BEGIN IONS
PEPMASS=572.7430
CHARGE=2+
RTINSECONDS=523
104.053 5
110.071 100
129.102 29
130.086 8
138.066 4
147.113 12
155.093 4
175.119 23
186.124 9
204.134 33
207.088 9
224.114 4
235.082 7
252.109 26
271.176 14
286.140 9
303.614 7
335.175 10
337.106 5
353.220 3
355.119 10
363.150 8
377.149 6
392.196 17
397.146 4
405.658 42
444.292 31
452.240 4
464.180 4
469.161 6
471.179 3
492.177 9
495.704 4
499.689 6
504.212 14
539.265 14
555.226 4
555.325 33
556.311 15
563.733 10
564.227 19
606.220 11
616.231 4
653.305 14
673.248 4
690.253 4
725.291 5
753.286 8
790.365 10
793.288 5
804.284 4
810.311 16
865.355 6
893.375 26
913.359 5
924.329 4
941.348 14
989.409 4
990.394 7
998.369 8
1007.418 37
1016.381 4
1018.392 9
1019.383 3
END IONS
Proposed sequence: HNCHNFGMGK 0.99
Mods: none
Mass error: +1.1 ppm
Backbone bonds with an ion: 9 of 9
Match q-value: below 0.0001
From protein: Carboxyl transferase (Amuc_0201, B2UM96)
Neutral mass: 1143.471 Da
Residues whose order the peaks leave open: none
What each peak is: imm. M 104.053, imm. H 110.071, y1-H2O 129.102, y1-NH3 130.086, y1 147.113, y2-H2O 186.124, y2 204.134, a2 224.114, b2-NH3 235.082, b2 252.109, b5++ 303.614, y3 335.175, b3-H2O 337.106, b3 355.119, b6++ 377.149, y4 392.196, b7-NH3++ 397.146, b7++ 405.658, a4 464.180, internal NCHN 469.161, b8++ 471.179, b4 492.177, y9-NH3++ 495.704, b9++ 499.689, y9++ 504.212, y5 539.265, parent-H2O++ 563.733, parent-NH3++ 564.227, b5 606.220, y6 653.305, a6 725.291, b6 753.286, y7 790.365, b7-NH3 793.288, b7 810.311, y8 893.375, a8 913.359, b8-NH3 924.329, b8 941.348, y9-NH3 990.394, b9 998.369, y9 1007.418

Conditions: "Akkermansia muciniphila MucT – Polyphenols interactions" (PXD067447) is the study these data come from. Sample organism: Akkermansia muciniphila ATCC BAA-835. Sample details: strain: MucT (ATCC BAA-835); material: cells; medium: basal medium; treatment: vehicle control; time: 12 h. Proteins were cut into peptides with trypsin. Measured on Orbitrap Exploris 480 (HCD).